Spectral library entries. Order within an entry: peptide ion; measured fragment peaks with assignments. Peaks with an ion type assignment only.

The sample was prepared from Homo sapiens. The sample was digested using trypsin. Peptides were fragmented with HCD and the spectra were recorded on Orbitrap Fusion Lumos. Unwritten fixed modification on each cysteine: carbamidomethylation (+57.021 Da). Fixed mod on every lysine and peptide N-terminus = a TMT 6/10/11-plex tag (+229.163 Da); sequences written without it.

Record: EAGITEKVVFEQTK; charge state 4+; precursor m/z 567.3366
pico 120.080 intens. 20 immonium F
pico 213.086 intens. 4 int(TE-H2O)
pico 230.170 intens. 35 cleaved tag
pico 231.097 intens. 3 int(TE)
pico 249.123 intens. 7 int(FE-CO)
pico 277.118 intens. 6 int(FE)
pico 294.189 intens. 7 y3-H2O(2+)
pico 294.682 intens. 17 y3-NH3(2+)
pico 359.210 intens. 4 b1
pico 376.276 intens. 37 y1
pico 430.251 intens. 4 b2
pico 477.324 intens. 40 y2
pico 487.274 intens. 27 b3
pico 572.361 intens. 7 a4
pico 586.378 intens. 3 int(EKV)
pico 587.369 intens. 8 y3-H2O
pico 588.357 intens. 23 y3-NH3
pico 594.356 intens. 100 b7(2+)
pico 600.356 intens. 30 b4
pico 605.382 intens. 22 y3
pico 643.890 intens. 84 b8(2+)
pico 683.393 intens. 6 b5-H2O
pico 693.425 intens. 54 b9(2+)
pico 701.404 intens. 6 b5
pico 716.414 intens. 8 y4-H2O
pico 717.405 intens. 4 y4-NH3
pico 734.424 intens. 13 y4
pico 766.959 intens. 15 b10(2+)
pico 831.477 intens. 15 b11(2+)
pico 863.480 intens. 8 y5-H2O
pico 881.494 intens. 24 y5
pico 895.505 intens. 3 b12(2+)
Posterior probability: 99%

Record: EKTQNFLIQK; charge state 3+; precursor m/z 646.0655
pico 120.080 intens. 11 immonium F
pico 230.170 intens. 100 cleaved tag
pico 358.739 intens. 8 b2(2+)
pico 359.213 intens. 8 b1
pico 376.276 intens. 66 y1
pico 409.263 intens. 8 b3(2+)
pico 487.308 intens. 17 y2-NH3
pico 504.335 intens. 83 y2
pico 530.314 intens. 90 b5(2+)
pico 603.849 intens. 100 b6(2+)
pico 617.419 intens. 69 y3
pico 640.062 intens. 10 p-H2O(3+)
pico 640.392 intens. 58 p-NH3(3+)
pico 660.392 intens. 92 b7(2+)
pico 716.932 intens. 30 b8(2+)
pico 730.502 intens. 35 y4
pico 780.963 intens. 15 b9(2+)
pico 789.495 intens. 10 y9(2+)
pico 877.570 intens. 14 y5
pico 991.613 intens. 13 y6
pico 1059.614 intens. 10 b5
pico 1220.715 intens. 8 y8
pico 1319.782 intens. 10 b7
Posterior probability: 99%

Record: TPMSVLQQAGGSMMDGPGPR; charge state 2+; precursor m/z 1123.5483
pico 175.118 intens. 2 y1
pico 201.106 intens. 3 int(PM-CO)
pico 229.101 intens. 2 int(PM)
pico 230.170 intens. 30 cleaved tag
pico 255.145 intens. 4 y2-NH3
pico 272.171 intens. 2 y2
pico 298.120 intens. 2 int(PMS-H2O)
pico 303.223 intens. 20 a1
pico 312.168 intens. 3 y3-NH3
pico 316.132 intens. 5 int(PMS)
pico 331.218 intens. 44 b1
pico 409.220 intens. 6 y4-NH3
pico 415.202 intens. 3 int(PMSV)
pico 426.247 intens. 4 y4
pico 441.248 intens. 2 int(LQQA)
pico 466.242 intens. 8 y5-NH3
pico 483.268 intens. 100 y5
pico 528.288 intens. 2 int(PMSVL)
pico 531.315 intens. 3 a3
pico 559.312 intens. 7 b3
pico 598.297 intens. 3 y6
pico 618.347 intens. 2 a4
pico 628.333 intens. 2 b4-H2O
pico 646.343 intens. 14 b4
pico 656.347 intens. 2 int(PMSVLQ)
pico 717.418 intens. 6 a5
pico 727.399 intens. 3 b5-H2O
pico 745.412 intens. 16 b5
pico 858.499 intens. 11 b6
pico 947.415 intens. 2 y9
pico 986.553 intens. 7 b7
pico 1004.423 intens. 2 y10
pico 1061.453 intens. 6 y11
pico 1062.453 intens. 7 y11 iso1
pico 1114.604 intens. 6 b8
pico 1115.049 intens. 11 p-NH3(2+)
pico 1132.484 intens. 10 y12
pico 1185.638 intens. 3 b9
pico 1243.516 intens. 2 y13-NH3
pico 1260.550 intens. 7 y13
pico 1371.596 intens. 2 y14-NH3
pico 1388.606 intens. 4 y14
pico 1389.602 intens. 5 y14 iso1
pico 1501.686 intens. 6 y15
pico 1502.690 intens. 8 y15 iso1
Posterior probability: 99%

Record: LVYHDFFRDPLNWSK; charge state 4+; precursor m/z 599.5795
pico 110.071 intens. 80 immonium H
pico 120.081 intens. 44 immonium F
pico 136.076 intens. 35 immonium Y
pico 159.092 intens. 69 immonium W
pico 230.170 intens. 81 cleaved tag
pico 253.093 intens. 8 int(HD)
pico 315.260 intens. 11 a1
pico 316.685 intens. 14 y3-NH3(2+)
pico 343.255 intens. 30 b1
pico 371.727 intens. 13 b4(2+)
pico 376.277 intens. 77 y1
pico 429.241 intens. 50 b5(2+)
pico 442.324 intens. 60 b2
pico 445.296 intens. 9 y2-H2O
pico 463.309 intens. 100 y2
pico 474.918 intens. 51 b9(3+)
pico 502.777 intens. 9 b6(2+)
pico 507.270 intens. 19 b10(3+)
pico 577.391 intens. 10 a3
pico 582.978 intens. 11 b12(3+)
pico 595.324 intens. 16 p-NH3(4+)
pico 595.573 intens. 9 p-NH3(4+) iso1
pico 605.387 intens. 87 b3
pico 649.387 intens. 39 y3
pico 654.362 intens. 8 b8(2+)
pico 696.389 intens. 16 y9(2+)
pico 703.361 intens. 20 b9-NH3(2+)
pico 711.874 intens. 35 b9(2+)
pico 746.404 intens. 10 y4-NH3
pico 760.402 intens. 20 b10(2+)
pico 763.429 intens. 31 y4
pico 769.920 intens. 46 y10(2+)
pico 816.943 intens. 27 b11(2+)
pico 818.921 intens. 13 y11-NH3(2+)
pico 827.434 intens. 54 y11(2+)
pico 857.472 intens. 17 b5
pico 873.964 intens. 69 b12(2+)
pico 973.568 intens. 17 y6
Posterior probability: 99%